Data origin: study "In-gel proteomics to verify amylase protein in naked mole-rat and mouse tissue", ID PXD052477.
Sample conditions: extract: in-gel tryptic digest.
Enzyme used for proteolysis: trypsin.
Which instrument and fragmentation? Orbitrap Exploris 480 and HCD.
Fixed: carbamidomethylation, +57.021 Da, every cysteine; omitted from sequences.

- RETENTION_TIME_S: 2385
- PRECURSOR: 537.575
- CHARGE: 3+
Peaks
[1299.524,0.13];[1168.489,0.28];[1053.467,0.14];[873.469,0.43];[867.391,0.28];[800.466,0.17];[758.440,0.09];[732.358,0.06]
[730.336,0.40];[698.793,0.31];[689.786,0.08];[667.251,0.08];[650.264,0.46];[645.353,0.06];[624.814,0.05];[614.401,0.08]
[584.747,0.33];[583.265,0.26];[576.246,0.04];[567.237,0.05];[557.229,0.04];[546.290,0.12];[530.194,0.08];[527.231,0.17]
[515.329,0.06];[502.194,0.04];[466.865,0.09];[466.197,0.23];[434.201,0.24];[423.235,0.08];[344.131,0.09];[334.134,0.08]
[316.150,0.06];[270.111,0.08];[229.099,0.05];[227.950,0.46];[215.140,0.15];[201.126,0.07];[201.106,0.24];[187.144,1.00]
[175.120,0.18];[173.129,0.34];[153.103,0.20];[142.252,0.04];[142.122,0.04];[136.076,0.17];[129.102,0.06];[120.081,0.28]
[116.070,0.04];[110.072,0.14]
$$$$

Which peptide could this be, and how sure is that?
{"TIPMDGEHFCFTR": "99%"}

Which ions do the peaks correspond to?
175.120 = y1 +R, 423.235 = y3 +FT, 583.265 = y4 +C, 730.336 = y5 +F, 867.391 = y6 +H, 434.201 = y6++, 1053.467 = y8 +GE, 527.231 = y8++, 1168.489 = y9 +D, 584.747 = y9++, 1299.524 = y10 +M, 650.264 = y10++, 698.793 = y11++ +P, 466.197 = y11+++, 215.140 = b2 +TI, 689.786 = y11-H2O++, 187.144 = a2, 201.106 = internal PM-CO, 229.099 = internal PM, 344.131 = internal PMD, 530.194 = internal PMDGE, 667.251 = internal PMDGEH, 110.072 = imm(H), 120.081 = imm(F)